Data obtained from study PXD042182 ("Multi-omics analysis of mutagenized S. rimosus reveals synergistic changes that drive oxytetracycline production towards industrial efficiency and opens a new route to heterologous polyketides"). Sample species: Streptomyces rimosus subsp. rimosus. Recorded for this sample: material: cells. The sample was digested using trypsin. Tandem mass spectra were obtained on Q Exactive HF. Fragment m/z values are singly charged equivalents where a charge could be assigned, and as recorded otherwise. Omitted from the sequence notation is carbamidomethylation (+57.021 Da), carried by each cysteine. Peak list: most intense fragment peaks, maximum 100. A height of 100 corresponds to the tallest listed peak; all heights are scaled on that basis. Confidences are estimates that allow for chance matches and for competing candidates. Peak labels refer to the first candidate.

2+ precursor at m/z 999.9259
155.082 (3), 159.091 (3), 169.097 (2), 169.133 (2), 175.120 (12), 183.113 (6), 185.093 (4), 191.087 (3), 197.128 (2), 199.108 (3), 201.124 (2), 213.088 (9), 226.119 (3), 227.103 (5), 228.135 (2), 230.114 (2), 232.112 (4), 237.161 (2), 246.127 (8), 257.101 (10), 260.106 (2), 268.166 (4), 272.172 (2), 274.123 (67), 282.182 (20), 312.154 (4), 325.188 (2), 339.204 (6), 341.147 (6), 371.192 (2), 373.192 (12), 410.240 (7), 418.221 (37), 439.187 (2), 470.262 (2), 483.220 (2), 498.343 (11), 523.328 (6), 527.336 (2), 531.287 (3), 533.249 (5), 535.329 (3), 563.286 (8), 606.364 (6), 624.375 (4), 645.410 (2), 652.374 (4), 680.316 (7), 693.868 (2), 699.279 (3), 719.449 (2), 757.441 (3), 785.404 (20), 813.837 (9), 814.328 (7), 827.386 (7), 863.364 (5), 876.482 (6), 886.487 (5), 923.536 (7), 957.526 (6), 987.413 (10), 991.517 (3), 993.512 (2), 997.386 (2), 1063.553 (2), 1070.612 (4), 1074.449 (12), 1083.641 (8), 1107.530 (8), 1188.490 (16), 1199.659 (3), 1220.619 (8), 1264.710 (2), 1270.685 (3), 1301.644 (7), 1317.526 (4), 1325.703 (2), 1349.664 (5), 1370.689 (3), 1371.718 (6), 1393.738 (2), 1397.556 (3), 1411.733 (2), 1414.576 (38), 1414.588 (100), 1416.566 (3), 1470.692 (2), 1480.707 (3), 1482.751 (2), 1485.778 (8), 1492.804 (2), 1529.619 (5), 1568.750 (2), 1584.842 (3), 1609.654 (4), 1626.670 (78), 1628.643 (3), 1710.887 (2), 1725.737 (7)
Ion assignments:
y11+ 1414.588
y13+ 1626.670
b2+ 274.123
y3+ 418.221
y9+ 1188.490
b3+ 373.192
y8+ 1074.449
y1+ 175.120
y7+ 987.413
PD internal 213.088
y13++ 813.837
a2+ 246.127
y6+ 827.386
y14+ 1725.737
y5+ 680.316
PEN internal 341.147
PE internal 227.103
y12+ 1529.619
y4+ 533.249
PD-CO internal 185.093
y10+ 1317.526
y13-NH3+ 1609.654
CV-CO internal 232.112
VPD internal 312.154
immonium W 159.091
y11-NH3++ 699.279
PE-CO internal 199.108
y11-NH3+ 1397.556
PDPE internal 439.187
CV internal 260.106
VP-CO internal 169.133
VP internal 197.128
Ranked matches:
#1 ICVPDPENSCFFDGWR - firm, 99%
Mods: only the fixed ones; Formula: C88H123N23O27S2; Precursor error: -1.4 ppm; Share of listed intensity explained: 58%; Cleavages seen: 13 of 15; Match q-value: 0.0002; Species: Streptomyces rimosus